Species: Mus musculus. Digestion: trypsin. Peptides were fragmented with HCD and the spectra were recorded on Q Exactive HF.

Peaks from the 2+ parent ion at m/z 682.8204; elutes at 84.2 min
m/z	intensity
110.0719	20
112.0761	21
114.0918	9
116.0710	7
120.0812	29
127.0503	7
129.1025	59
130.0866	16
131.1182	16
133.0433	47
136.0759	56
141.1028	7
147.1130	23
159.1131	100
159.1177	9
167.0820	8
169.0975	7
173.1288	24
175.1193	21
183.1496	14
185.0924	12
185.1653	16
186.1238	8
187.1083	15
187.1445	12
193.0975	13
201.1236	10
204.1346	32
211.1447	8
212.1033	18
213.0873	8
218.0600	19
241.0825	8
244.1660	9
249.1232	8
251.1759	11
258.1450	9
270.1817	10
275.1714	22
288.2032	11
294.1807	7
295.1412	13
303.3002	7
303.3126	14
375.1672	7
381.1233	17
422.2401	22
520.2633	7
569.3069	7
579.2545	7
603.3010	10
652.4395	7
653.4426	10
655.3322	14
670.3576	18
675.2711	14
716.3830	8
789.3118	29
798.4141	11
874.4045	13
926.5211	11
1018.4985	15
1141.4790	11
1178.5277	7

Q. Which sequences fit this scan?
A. SVC(+57.02)GYQTFFAGK (prob. 0.99)

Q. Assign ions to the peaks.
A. 120.0812 imm(F) | 129.1025 y1-H2O | 130.0866 y1-NH3 | 133.0433 imm(C(cam)) | 136.0759 imm(Y) | 147.1130 y1 | 159.1131 a2 | 169.0975 b2-H2O | 186.1238 y2-H2O | 187.1083 b2 | 204.1346 y2 | 258.1450 y3-NH3 | 275.1714 y3 | 381.1233 int(C(+57.02)GY) | 422.2401 y4 | 569.3069 y5 | 670.3576 y6 | 798.4141 y7 | 1018.4985 y9 | 1178.5277 y10